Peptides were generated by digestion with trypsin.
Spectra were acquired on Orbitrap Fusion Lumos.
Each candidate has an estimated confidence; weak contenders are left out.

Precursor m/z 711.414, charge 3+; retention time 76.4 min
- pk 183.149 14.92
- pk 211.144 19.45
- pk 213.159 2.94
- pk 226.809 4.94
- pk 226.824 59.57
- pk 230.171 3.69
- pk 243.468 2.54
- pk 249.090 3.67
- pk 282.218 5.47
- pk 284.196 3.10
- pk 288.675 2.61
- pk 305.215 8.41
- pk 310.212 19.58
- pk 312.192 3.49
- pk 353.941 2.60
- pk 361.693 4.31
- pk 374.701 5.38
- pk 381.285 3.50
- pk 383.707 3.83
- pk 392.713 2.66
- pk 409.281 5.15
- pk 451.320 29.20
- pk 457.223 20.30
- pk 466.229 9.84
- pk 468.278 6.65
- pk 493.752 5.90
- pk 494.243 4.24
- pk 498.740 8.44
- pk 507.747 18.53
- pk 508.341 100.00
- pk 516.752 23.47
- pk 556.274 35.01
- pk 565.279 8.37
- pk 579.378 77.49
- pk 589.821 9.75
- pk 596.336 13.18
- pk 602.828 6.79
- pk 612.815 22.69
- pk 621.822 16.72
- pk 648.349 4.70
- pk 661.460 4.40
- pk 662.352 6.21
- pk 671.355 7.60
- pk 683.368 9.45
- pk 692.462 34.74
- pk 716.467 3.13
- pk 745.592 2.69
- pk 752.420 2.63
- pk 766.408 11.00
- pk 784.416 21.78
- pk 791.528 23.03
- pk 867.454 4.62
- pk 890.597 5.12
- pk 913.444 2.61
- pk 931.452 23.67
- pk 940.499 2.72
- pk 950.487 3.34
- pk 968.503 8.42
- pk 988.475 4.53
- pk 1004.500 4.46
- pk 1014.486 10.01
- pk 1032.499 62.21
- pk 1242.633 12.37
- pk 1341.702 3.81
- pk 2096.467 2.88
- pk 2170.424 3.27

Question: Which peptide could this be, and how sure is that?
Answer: [TMTpro]-YQSTM[Oxidation]TPLVVIAGK[TMTpro] - 99%

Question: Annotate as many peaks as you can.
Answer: 183.149 PL-CO internal; 211.144 PL internal; 213.159 LV internal; 249.090 TM[Oxidation] internal; 284.196 VIA internal; 305.215 cleaved tag; 310.212 PLV internal; 312.192 TPL internal; 409.281 PLVV internal; 451.320 y1; 468.278 b1; 508.341 y2; 579.378 y3; 596.336 b2; 683.368 b3; 692.462 y4; 766.408 b4-H2O; 784.416 b4; 791.528 y5; 867.454 b5-CH4SO; 890.597 y6; 913.444 b5-H2O; 931.452 b5; 968.503 b6-CH4SO; 1004.500 a6; 1014.486 b6-H2O; 1032.499 b6; 1242.633 b8; 1341.702 b9

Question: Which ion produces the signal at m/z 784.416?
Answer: The signal at m/z 784.416 is annotated b4: the first 4 residues (YQST), charge 1+.